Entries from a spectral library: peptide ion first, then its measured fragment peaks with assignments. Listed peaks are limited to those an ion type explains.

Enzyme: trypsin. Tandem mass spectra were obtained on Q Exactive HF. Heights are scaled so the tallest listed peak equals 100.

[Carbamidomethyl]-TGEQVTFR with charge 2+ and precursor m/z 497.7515
101.071 13 Q immonium
102.055 18 E immonium
120.081 13 F immonium
131.082 66 a1
158.092 8 y1-NH3
159.076 8 b1
175.119 43 y1
183.113 8 VT-H2O internal
187.072 8 GE internal
188.102 10 a2
198.087 23 b2-H2O
201.123 3 VT internal
216.098 37 b2
221.129 6 TF-CO internal
240.098 7 EQ-H2O internal
249.123 6 TF internal
258.108 6 EQ internal
305.161 11 y2-NH3
315.129 10 GEQ internal
316.679 10 y5-H2O(2+)
317.146 8 a3
322.187 24 y2
345.141 10 b3
406.207 9 y3-NH3
423.234 63 y3
473.200 6 b4
505.275 3 y4-NH3
522.304 62 y4
632.352 9 y5-H2O
633.337 23 y5-NH3
650.362 74 y5
761.398 9 y6-H2O
762.384 7 y6-NH3
779.403 62 y6
818.413 5 y7-H2O
819.400 7 y7-NH3
836.425 100 y7
Confidence: strong